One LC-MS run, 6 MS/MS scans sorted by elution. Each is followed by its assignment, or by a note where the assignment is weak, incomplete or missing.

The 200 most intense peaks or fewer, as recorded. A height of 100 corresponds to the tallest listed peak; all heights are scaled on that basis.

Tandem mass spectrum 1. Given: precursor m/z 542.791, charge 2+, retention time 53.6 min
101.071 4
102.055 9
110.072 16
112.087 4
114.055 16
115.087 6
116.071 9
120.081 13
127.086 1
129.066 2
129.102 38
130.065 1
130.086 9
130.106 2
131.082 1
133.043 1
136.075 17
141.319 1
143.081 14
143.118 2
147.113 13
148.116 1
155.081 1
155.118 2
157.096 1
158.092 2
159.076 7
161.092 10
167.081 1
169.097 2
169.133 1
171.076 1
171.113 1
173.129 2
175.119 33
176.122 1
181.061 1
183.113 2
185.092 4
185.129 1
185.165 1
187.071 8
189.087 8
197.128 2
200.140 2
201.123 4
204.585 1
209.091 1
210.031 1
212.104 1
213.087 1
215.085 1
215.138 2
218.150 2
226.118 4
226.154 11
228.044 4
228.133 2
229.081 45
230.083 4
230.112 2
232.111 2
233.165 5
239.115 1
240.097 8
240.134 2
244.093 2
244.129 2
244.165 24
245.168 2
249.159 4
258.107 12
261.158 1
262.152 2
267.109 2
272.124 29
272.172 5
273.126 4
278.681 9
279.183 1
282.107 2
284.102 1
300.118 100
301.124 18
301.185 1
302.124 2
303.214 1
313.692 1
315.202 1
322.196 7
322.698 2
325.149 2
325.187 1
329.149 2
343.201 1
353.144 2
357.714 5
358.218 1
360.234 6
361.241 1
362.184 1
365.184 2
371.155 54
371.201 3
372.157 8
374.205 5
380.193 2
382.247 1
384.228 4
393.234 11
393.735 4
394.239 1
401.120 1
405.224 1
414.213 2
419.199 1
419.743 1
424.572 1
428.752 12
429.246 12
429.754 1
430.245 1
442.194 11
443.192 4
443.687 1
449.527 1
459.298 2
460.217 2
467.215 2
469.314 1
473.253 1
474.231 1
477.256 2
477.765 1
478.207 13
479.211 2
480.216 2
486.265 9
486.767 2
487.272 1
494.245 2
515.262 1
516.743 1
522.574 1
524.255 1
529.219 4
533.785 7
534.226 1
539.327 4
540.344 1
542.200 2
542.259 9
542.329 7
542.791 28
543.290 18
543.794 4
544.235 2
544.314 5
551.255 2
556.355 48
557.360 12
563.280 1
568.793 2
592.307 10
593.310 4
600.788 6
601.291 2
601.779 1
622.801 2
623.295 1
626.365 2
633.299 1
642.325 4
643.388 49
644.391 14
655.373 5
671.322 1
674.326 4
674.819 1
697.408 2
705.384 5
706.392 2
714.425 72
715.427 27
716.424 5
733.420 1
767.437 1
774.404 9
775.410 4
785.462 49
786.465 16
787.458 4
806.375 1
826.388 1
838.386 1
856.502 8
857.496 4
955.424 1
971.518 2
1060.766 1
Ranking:
#1 [Acetyl]-ADAAASPVGKR (confidence 99%)
PTMs: acetylation on the N-terminus | Bond coverage: 10 of 10 | Stretches of unproven order: none
Explained peaks: {"175.12": "y_1 +R", "303.21": "y_2 +K", "360.23": "y_3 +G", "459.30": "y_4 +V", "556.36": "y_5 +P", "278.68": "y_5++", "643.39": "y_6 +S", "322.20": "y_6++", "714.43": "y_7 +A", "357.71": "y_7++", "785.46": "y_8 +A", "393.23": "y_8++", "856.50": "y_9 +A", "428.75": "y_9++", "971.52": "y_10 +D", "486.27": "y_10++", "114.06": "b_1 +[Acetyl]-A", "229.08": "b_2 +D", "300.12": "b_3 +A", "371.16": "b_4 +A", "442.19": "b_5 +A", "529.22": "b_6 +S", "158.09": "y_1-NH3", "539.33": "y_5-NH3", "626.37": "y_6-NH3", "384.23": "y_8-H2O++", "419.74": "y_9-H2O++", "477.26": "y_10-H2O++", "282.11": "b_3-H2O", "353.14": "b_4-H2O", "272.12": "a_3", "533.79": "prec-H2O++", "542.79": "prec++", "115.09": "internal-AA-CO", "129.10": "internal-VG-CO", "131.08": "internal-AS-CO", "143.08": "internal-AA", "157.10": "internal-VG", "159.08": "internal-AS", "167.08": "internal-SP-H2O", "169.13": "internal-PV-CO", "185.09": "internal-SP", "187.07": "internal-DA", "197.13": "internal-PV", "212.10": "internal-AAS-H2O", "230.11": "internal-AAS", "258.11": "internal-DAA", "382.25": "internal-PVGK", "112.09": "immonium R-NH3", "130.11": "internal-VG-CO isotope", "176.12": "y_1 isotope", "230.08": "b_2 isotope", "273.13": "a_3 isotope", "279.18": "y_5++ isotope", "301.12": "b_3 isotope", "302.12": "b_3 2nd isotope", "322.70": "y_6++ isotope", "358.22": "y_7++ isotope", "361.24": "y_3 isotope", "372.16": "b_4 isotope", "393.74": "y_8++ isotope", "394.24": "y_8++ 2nd isotope", "486.77": "y_10++ isotope", "487.27": "y_10++ 2nd isotope", "543.29": "prec++ isotope", "543.79": "prec++ 2nd isotope", "557.36": "y_5 isotope", "644.39": "y_6 isotope", "715.43": "y_7 isotope", "716.42": "y_7 2nd isotope", "786.47": "y_8 isotope"}

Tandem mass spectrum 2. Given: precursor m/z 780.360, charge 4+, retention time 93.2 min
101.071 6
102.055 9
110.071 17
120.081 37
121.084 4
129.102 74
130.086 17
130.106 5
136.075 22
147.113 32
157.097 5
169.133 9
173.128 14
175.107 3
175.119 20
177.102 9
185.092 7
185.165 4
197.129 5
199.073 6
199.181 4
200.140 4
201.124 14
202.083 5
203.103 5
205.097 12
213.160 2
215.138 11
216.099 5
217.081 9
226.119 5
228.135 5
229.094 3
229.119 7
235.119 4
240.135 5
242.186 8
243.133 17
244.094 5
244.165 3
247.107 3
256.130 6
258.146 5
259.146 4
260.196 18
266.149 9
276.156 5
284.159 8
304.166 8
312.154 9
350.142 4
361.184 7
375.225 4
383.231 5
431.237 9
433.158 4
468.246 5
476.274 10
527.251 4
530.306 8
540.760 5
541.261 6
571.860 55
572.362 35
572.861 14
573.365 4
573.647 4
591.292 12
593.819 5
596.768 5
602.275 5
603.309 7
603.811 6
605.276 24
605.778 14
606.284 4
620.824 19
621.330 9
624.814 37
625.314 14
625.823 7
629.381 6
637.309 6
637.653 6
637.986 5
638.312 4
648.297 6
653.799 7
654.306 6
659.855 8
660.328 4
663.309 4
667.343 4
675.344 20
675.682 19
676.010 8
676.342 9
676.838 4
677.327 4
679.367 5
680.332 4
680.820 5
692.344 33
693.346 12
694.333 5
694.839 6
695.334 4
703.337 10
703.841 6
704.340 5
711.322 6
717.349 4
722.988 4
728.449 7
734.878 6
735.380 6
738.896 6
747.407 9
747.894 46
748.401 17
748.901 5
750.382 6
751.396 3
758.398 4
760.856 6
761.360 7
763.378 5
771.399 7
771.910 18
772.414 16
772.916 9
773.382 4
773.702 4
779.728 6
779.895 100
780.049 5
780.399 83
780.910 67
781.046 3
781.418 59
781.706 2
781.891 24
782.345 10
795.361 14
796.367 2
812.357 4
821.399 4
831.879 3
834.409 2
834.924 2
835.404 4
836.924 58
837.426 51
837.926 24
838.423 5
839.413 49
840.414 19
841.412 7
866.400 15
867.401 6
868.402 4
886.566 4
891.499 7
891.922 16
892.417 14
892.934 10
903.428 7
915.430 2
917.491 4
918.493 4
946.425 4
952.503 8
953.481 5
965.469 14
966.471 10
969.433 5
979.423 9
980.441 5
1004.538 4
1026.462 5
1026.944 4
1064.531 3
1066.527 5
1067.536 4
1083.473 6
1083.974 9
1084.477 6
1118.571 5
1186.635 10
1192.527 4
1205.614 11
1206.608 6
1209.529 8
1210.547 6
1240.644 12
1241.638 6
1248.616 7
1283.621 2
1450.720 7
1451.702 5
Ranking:
#1 NKEQHLSENEPVDTNSDNNLFTDTDLK with an M+1 precursor (confidence 50%)
#2 NKEQHLSENEPVDTNSDN[Deamidated]NLFTDTDLK (confidence 15%)
#3 NKEQHLSENEPVDTNSDNN[Deamidated]LFTDTDLK (confidence 15%)
#4 NKEQHLSENEPVDTN[Deamidated]SDNNLFTDTDLK (confidence 10%)
Explained peaks (first sequence): {"147.11": "y_1 +K", "260.20": "y_2 +L", "375.23": "y_3 +D", "476.27": "y_4 +T", "591.29": "y_5 +D", "692.34": "y_6 +T", "839.41": "y_7 +F", "952.50": "y_8 +L", "1066.53": "y_9 +N", "648.30": "y_11++ +DN", "637.31": "b_5", "750.38": "b_6 +L", "540.76": "b_9++ +SEN", "1209.53": "b_10 +E", "605.28": "b_10++", "653.80": "b_11++ +P", "703.34": "b_12++ +V", "760.86": "b_13++ +D", "541.26": "b_14+++ +T", "969.43": "b_17++ +NSD", "1026.46": "b_18++ +N", "1083.47": "b_19++ +N", "129.10": "y_1-H2O", "130.09": "y_1-NH3", "242.19": "y_2-H2O", "821.40": "y_7-H2O", "468.25": "y_8-NH3++", "946.43": "y_17-NH3++", "226.12": "b_2-NH3", "1192.53": "b_10-NH3", "596.77": "b_10-NH3++", "694.33": "b_12-H2O++", "694.84": "b_12-NH3++", "312.15": "internal-PVD", "433.16": "internal-TDTD", "101.07": "immonium Q", "102.06": "immonium E", "110.07": "immonium H", "120.08": "immonium F", "121.08": "immonium F isotope", "130.11": "y_1-H2O isotope", "605.78": "b_10++ isotope", "606.28": "b_10++ 2nd isotope", "638.31": "b_5 isotope", "654.31": "b_11++ isotope", "693.35": "y_6 isotope", "703.84": "b_12++ isotope", "704.34": "b_12++ 2nd isotope", "761.36": "b_13++ isotope", "840.41": "y_7 isotope", "841.41": "y_7 2nd isotope", "1067.54": "y_9 isotope", "1083.97": "b_19++ isotope", "1084.48": "b_19++ 2nd isotope"}

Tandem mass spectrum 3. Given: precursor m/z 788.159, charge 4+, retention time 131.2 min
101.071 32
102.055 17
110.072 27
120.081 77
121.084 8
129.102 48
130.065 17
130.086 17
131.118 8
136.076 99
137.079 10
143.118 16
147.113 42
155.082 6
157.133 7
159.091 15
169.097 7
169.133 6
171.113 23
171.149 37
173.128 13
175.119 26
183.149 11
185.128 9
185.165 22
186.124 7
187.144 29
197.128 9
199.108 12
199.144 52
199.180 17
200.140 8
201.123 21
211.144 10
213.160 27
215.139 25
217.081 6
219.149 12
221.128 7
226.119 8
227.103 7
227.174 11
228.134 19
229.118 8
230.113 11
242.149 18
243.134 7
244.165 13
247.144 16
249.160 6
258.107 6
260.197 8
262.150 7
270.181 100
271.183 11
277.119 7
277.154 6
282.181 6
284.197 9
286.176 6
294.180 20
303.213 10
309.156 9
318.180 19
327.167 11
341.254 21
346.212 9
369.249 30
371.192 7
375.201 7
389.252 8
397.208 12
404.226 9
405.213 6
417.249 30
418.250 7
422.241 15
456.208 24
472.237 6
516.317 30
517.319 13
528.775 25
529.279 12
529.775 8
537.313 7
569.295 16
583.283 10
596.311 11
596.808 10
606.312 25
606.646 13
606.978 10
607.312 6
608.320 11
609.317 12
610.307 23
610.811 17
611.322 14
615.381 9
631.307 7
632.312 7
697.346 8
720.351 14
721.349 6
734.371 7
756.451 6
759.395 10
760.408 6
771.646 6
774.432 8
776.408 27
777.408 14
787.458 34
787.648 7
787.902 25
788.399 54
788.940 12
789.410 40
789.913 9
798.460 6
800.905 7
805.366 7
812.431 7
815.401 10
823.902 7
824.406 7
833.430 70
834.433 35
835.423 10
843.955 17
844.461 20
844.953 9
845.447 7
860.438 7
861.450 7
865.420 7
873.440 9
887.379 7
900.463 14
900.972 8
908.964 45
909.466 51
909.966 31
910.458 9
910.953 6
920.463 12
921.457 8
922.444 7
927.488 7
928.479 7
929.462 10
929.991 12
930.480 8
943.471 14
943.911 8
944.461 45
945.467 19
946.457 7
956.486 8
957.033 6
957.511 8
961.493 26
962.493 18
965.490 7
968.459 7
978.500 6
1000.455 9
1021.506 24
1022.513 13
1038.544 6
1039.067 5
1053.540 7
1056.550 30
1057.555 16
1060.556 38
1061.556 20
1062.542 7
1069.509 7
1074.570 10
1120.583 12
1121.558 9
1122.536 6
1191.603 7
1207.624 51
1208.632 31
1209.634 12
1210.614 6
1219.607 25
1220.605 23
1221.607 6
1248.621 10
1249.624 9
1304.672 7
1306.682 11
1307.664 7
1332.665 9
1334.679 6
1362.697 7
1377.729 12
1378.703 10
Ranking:
#1 LQGRPFVEEYIPTQEIQVTSIHWSYK with an M+1 precursor (confidence 90%)
PTMs: none | Bond coverage: 14 of 25 | Stretches of unproven order: L1-Q2, G3-V7, T13-Q17, S24-Y25
Explained peaks: {"147.11": "y_1 +K", "397.21": "y_3 +SY", "199.11": "y_3++", "583.28": "y_4 +W", "720.35": "y_5 +H", "833.43": "y_6 +I", "920.46": "y_7 +S", "1021.51": "y_8 +T", "1120.58": "y_9 +V", "860.44": "y_14++", "908.96": "y_15++ +P", "606.31": "y_15+++", "242.15": "b_2 +LQ", "798.46": "b_7", "1056.55": "b_9 +EE", "528.78": "b_9++", "1219.61": "b_10 +Y", "610.31": "b_10++", "129.10": "y_1-H2O", "130.09": "y_1-NH3", "800.91": "y_13-H2O++", "1038.54": "b_9-H2O", "787.90": "prec++++", "309.16": "internal-PTQ-H2O", "327.17": "internal-PTQ", "371.19": "internal-QEI", "456.21": "internal-PTQE", "472.24": "internal-TQEI", "569.30": "internal-PTQEI", "697.35": "internal-PTQEIQ", "101.07": "immonium Q", "102.06": "immonium E", "110.07": "immonium H", "120.08": "immonium F", "136.08": "immonium Y", "159.09": "immonium W", "121.08": "immonium F isotope", "137.08": "immonium Y isotope", "529.28": "b_9++ isotope", "606.65": "y_15+++ isotope", "606.98": "y_15+++ 2nd isotope", "607.31": "y_15+++ 3rd isotope", "610.81": "b_10++ isotope", "721.35": "y_5 isotope", "834.43": "y_6 isotope", "909.47": "y_15++ isotope", "909.97": "y_15++ 2nd isotope", "1022.51": "y_8 isotope", "1057.56": "b_9 isotope", "1220.61": "b_10 isotope", "1221.61": "b_10 2nd isotope"}

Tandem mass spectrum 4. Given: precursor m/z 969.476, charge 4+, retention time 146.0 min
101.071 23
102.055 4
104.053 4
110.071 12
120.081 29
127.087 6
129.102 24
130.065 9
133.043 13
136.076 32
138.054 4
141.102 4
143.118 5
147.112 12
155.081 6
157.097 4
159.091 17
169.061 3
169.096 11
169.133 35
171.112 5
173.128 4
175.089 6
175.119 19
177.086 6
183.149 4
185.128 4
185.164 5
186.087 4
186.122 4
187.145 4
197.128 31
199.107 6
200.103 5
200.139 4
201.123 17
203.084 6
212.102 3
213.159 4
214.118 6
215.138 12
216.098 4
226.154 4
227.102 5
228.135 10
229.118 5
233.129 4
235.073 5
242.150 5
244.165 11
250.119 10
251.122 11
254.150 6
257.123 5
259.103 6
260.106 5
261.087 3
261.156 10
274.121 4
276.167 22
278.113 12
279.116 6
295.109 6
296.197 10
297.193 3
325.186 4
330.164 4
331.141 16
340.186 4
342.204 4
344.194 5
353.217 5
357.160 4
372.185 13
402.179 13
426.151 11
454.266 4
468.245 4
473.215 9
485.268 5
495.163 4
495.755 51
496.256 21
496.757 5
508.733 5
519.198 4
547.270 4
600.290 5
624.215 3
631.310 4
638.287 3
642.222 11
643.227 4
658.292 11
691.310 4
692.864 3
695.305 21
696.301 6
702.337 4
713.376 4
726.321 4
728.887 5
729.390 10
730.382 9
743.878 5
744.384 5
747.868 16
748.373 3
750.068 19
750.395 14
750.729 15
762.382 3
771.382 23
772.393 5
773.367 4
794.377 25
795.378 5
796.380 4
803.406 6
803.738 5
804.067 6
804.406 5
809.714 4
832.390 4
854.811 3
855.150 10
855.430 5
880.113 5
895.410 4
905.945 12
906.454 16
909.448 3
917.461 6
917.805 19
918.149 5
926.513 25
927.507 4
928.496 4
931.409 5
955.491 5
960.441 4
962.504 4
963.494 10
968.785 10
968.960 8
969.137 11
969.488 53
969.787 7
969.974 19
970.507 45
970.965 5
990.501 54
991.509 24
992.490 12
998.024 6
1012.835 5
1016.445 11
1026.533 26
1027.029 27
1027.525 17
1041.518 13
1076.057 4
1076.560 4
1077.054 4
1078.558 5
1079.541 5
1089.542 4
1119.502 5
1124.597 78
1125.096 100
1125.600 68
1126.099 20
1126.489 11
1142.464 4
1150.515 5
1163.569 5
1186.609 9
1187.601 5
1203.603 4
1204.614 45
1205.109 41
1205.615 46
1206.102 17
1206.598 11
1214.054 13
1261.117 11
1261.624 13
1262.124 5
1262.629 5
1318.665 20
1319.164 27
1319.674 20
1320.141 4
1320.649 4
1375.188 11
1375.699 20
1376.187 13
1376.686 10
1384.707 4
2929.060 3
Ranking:
#1 M[Oxidation]FMSELSGNIIDIC[Carbamidomethyl]PVGALTSKPYAFTARPWETR (confidence 75%)
#2 MFM[Oxidation]SELSGNIIDIC[Carbamidomethyl]PVGALTSKPYAFTARPWETR (confidence 15%)
Same sequence; the site is what is uncertain.
Explained peaks (first sequence): {"175.12": "y_1 +R", "276.17": "y_2 +T", "747.87": "y_12++", "855.43": "y_14++ +SK", "962.50": "y_16++ +LT", "998.02": "y_17++ +A", "1026.53": "y_18++ +G", "1076.06": "y_19++ +V", "1124.60": "y_20++ +P", "750.07": "y_20+++", "1204.61": "y_21++ +C[Carbamidomethyl]", "803.41": "y_21+++", "1318.67": "y_23++ +DI", "1375.19": "y_24++ +I", "1078.56": "y_29+++", "295.11": "b_2 +M[Oxidation]F", "426.15": "b_3 +M", "642.22": "b_5 +SE", "1126.49": "b_10", "495.16": "b_4-H2O", "624.22": "b_5-H2O", "691.31": "b_6-CH4SO", "228.14": "internal-VGA", "242.15": "internal-GAL", "254.15": "internal-PVG", "259.10": "internal-SGN", "325.19": "internal-PVGA", "330.16": "internal-SEL", "342.20": "internal-IID", "357.16": "internal-C[Carbamidomethyl]PV", "372.19": "internal-LSGN", "102.06": "immonium E", "104.05": "immonium M", "120.08": "immonium F", "133.04": "immonium C(cam)", "136.08": "immonium Y", "159.09": "immonium W", "643.23": "b_5 isotope", "748.37": "y_12++ isotope", "803.74": "y_21+++ isotope", "804.07": "y_21+++ 2nd isotope", "804.41": "y_21+++ 3rd isotope", "1027.03": "y_18++ isotope", "1027.53": "y_18++ 2nd isotope", "1076.56": "y_19++ isotope", "1077.05": "y_19++ 2nd isotope", "1125.10": "y_20++ isotope", "1125.60": "y_20++ 2nd isotope", "1126.10": "y_20++ 3rd isotope", "1205.11": "y_21++ isotope", "1205.62": "y_21++ 2nd isotope", "1319.16": "y_23++ isotope", "1319.67": "y_23++ 2nd isotope", "1375.70": "y_24++ isotope"}

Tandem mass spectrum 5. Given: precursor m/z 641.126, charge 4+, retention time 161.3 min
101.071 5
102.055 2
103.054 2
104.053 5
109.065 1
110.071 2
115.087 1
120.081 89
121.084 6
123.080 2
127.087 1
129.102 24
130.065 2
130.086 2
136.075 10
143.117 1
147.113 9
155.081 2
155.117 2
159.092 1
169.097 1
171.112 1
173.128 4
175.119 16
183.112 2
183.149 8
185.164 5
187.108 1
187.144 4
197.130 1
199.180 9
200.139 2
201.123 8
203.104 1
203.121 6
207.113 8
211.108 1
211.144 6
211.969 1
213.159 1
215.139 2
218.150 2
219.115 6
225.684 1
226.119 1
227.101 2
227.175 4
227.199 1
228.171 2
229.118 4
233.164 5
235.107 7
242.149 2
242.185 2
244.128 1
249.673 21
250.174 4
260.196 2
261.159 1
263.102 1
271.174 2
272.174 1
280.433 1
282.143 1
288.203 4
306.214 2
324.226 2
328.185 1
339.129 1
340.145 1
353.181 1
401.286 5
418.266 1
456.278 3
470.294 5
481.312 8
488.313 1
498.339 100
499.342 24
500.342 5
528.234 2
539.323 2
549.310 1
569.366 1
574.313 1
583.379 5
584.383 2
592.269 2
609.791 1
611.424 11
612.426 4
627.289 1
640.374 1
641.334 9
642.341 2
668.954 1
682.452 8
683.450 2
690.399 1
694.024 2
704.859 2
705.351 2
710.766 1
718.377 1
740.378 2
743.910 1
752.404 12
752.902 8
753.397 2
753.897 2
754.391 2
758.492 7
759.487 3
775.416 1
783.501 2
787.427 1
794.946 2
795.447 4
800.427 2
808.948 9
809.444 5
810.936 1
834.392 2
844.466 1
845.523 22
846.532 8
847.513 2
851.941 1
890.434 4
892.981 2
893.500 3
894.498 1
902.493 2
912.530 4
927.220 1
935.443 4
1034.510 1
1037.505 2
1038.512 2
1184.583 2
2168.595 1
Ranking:
#1 LLKDIVTESNKFDLVSFIPLLR with an M+1 precursor (confidence 90%)
PTMs: none | Bond coverage: 15 of 21 | Stretches of unproven order: K3-D4, S9-D13
Explained peaks: {"175.12": "y_1 +R", "288.20": "y_2 +L", "401.29": "y_3 +L", "498.34": "y_4 +P", "249.67": "y_4++", "611.42": "y_5 +I", "306.21": "y_5++", "758.49": "y_6 +F", "845.52": "y_7 +S", "227.18": "b_2 +LL", "470.29": "b_4 +KD", "583.38": "b_5 +I", "682.45": "b_6 +V", "783.50": "b_7 +T", "912.53": "b_8 +E", "752.40": "b_13++", "808.95": "b_14++ +L", "271.17": "y_2-NH3", "481.31": "y_4-NH3", "800.43": "b_14-NH3++", "199.18": "a_2", "169.10": "internal-VS-H2O", "173.13": "internal-VT-CO", "183.11": "internal-VT-H2O", "183.15": "internal-IP-CO", "185.16": "internal-IV-CO", "187.11": "internal-VS", "201.12": "internal-VT", "207.11": "internal-SF-CO", "211.14": "internal-IP", "213.16": "internal-IV", "229.12": "internal-DI", "233.16": "internal-FI-CO", "235.11": "internal-SF", "242.19": "internal-LK", "244.13": "internal-KD", "261.16": "internal-FI", "263.10": "internal-FD", "324.23": "internal-IPL", "328.19": "internal-DIV", "456.28": "internal-KDIV", "102.06": "immonium E", "120.08": "immonium F", "121.08": "immonium F isotope", "250.17": "y_4++ isotope", "499.34": "y_4 isotope", "500.34": "y_4 2nd isotope", "584.38": "b_5 isotope", "612.43": "y_5 isotope", "683.45": "b_6 isotope", "752.90": "b_13++ isotope", "809.44": "b_14++ isotope", "846.53": "y_7 isotope"}

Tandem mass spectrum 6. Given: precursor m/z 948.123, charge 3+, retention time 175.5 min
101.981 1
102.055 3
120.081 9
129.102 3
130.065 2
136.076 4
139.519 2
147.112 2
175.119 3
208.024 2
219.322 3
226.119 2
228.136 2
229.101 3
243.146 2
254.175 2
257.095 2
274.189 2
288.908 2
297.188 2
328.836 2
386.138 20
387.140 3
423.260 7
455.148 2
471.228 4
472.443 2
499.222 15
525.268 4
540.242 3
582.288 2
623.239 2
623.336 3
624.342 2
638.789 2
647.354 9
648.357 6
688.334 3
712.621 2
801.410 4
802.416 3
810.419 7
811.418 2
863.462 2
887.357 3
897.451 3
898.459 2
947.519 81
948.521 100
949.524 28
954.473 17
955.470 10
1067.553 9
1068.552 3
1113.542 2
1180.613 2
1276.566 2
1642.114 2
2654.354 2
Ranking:
#1 C[Carbamidomethyl]LEIYPQQADAMELLLGSYPEFVR (confidence 90%)
PTMs: carbamidomethylation on C1 | Bond coverage: 7 of 23 | Stretches of unproven order: C1-L15, P20-F22
Explained peaks: {"175.12": "y_1 +R", "274.19": "y_2 +V", "647.35": "y_5 +PEF", "810.42": "y_6 +Y", "897.45": "y_7 +S", "954.47": "y_8 +G", "1067.55": "y_9 +L", "540.24": "internal-PQQAD", "102.06": "immonium E", "120.08": "immonium F", "136.08": "immonium Y", "648.36": "y_5 isotope", "811.42": "y_6 isotope", "898.46": "y_7 isotope", "955.47": "y_8 isotope", "1068.55": "y_9 isotope"}

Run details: Taxon: Homo sapiens. Experimental condition: strain: primary erythroid progenitor (CFU-E) cells; material: whole cell lysate; clinical group: healthy donor; treatment: unstimulated, growth factor deprived; method: label-free LC-MS/MS, Q Exactive. Proteins were proteolysed with trypsin. Fragmentation | HCD.